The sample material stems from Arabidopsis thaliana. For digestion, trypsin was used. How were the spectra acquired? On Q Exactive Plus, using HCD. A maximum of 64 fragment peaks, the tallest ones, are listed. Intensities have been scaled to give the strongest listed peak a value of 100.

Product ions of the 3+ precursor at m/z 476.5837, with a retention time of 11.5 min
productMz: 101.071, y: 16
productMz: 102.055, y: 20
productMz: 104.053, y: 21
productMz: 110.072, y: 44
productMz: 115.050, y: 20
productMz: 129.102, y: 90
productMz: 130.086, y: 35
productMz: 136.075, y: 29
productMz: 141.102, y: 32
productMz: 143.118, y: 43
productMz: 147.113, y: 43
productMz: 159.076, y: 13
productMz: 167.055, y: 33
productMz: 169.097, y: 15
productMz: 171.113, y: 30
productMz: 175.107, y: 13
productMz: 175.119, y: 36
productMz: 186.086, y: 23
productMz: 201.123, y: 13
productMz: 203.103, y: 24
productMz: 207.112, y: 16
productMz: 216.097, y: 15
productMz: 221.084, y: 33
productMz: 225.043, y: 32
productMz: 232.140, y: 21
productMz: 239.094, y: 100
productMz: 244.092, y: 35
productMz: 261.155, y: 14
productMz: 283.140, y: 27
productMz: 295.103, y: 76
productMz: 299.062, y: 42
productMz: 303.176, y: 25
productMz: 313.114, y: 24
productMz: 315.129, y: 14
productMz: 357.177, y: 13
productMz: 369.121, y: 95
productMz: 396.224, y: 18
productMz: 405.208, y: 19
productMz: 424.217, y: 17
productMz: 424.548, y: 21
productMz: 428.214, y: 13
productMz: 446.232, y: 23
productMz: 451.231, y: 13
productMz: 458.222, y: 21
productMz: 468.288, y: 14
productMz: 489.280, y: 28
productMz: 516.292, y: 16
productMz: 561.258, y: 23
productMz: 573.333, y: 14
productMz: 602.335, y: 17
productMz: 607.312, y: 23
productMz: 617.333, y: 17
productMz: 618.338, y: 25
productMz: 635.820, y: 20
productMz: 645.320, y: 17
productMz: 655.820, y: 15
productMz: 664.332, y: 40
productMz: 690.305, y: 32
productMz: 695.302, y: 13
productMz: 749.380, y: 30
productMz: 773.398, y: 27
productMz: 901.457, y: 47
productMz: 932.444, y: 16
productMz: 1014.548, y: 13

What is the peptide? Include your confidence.
VANELGAGNGK[GG]GAR (very strong, 99%)

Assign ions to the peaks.
901.457 y9; 143.118 a2; 175.119 y1; 171.113 b2; 773.398 y7; 303.176 y3; 102.055 imm. E; 602.335 y5; 1014.548 y10; 451.231 y9++

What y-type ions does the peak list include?
y1, y3, y5, y7, y9 and y10.

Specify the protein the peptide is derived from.
Protein DETOXIFICATION 26 (DTX26, Q1PDX9), residues 325 to 338 (other genes whose proteins hold it: 3).

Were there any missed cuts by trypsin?
Zero.

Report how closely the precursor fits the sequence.
m/z calculated: 476.5832. Resulting error: +1.1 ppm.